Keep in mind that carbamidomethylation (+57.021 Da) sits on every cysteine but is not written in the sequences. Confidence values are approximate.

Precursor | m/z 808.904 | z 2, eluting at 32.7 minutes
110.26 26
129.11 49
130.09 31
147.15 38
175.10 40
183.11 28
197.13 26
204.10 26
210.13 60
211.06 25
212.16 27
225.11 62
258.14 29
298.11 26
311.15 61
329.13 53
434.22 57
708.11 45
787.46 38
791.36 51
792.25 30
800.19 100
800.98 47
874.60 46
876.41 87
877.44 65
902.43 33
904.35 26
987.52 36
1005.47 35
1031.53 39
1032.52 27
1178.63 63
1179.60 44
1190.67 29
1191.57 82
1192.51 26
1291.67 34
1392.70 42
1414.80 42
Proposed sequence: HSTIFEN[+0.9840]LANKADR - 90%
Modified residues: deamidation on N7 | Formula: C69H109N21O24 | Matched intensity: 33% | Cleavages seen: 7 of 13 | Protein's organism: Homo sapiens | Neutral mass: 1615.793 Da
Interpreted peaks:
- 800.19: parent-H2O++
- 1178.63: y10
- 225.11: b2
- 1179.60: y10 M+1
- 1392.70: y12
- 175.10: y1
- 1031.53: y9
- 787.46: y7
- 1291.67: y11
- 902.43: y8
- 1032.52: y9 M+1
- 298.11: a3
- 197.13: a2

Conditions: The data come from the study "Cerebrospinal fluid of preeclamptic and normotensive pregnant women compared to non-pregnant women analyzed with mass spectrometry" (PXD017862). Organism: Homo sapiens. Conditions of this sample: material: cerebrospinal fluid. Cleavage enzyme: trypsin. Acquisition: HCD on Orbitrap Fusion Lumos. MS2 resolution: low (0.5 m/z tolerance).